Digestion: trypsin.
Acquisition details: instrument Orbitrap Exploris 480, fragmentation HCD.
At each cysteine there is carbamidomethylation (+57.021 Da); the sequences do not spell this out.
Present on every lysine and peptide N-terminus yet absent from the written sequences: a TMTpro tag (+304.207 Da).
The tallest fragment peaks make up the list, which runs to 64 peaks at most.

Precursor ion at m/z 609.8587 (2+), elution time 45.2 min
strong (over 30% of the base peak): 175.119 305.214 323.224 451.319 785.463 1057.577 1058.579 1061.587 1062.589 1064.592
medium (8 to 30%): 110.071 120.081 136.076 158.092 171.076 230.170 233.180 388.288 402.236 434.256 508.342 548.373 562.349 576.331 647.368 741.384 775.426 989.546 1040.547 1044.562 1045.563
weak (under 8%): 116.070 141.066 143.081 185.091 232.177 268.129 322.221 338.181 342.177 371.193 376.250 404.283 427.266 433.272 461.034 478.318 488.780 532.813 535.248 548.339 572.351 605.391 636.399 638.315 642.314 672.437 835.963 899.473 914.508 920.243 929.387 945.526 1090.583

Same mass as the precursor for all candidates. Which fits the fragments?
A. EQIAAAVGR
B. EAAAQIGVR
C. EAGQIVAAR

EAAAQIGVR, candidate B. Looking at matched b and y ions, we get 3 for A, 8 for B and 3 for C.

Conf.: 98%
Fragment matches:
m/z 175.12: y1
m/z 572.35: y5
m/z 785.46: y8
m/z 434.26: b1
m/z 576.33: b3
m/z 647.37: b4
m/z 775.43: b5
m/z 945.53: b7
m/z 158.09: y1-NH3
m/z 427.27: y4-NH3
m/z 548.34: a3
m/z 305.21: whole tag